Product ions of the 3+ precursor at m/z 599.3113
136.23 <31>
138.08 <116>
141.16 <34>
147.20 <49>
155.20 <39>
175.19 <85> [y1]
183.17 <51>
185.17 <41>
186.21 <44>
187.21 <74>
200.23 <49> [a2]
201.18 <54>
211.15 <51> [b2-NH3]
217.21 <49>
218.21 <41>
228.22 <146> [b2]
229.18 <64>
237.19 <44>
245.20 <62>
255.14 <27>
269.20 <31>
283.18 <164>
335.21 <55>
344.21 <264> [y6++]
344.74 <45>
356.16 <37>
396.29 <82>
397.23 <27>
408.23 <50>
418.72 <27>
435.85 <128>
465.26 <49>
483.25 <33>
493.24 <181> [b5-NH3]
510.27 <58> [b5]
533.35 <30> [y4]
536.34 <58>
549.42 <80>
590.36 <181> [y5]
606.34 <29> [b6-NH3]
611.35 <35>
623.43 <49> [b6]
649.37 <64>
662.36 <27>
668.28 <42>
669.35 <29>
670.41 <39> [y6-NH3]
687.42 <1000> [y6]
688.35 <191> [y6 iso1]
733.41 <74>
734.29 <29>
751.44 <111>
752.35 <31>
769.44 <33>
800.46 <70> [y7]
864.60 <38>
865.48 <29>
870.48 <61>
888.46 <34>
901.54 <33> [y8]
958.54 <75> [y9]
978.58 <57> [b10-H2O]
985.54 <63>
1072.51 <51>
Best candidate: INPGQLSQGTLPGTQER
Probability correct: 99%
Calculated mass: 1794.9224 Da
Matched intensity: 52%
Protein's organism: Prymnesium parvum
Measured neutral mass: 1794.912 Da
Order taken from the database: I1-N2, P3-Q5, S7-Q8, T14-E16

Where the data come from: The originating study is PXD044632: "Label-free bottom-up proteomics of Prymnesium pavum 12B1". Sample origin: Prymnesium parvum. The sample: strain: 12B1; material: lyophilized cell pellet; extract: tryptic peptides (urea/SDS lysate). The digesting enzyme was trypsin. Instrument and fragmentation method: Orbitrap Fusion, HCD. Expect fragment mass errors of up to 0.5 m/z.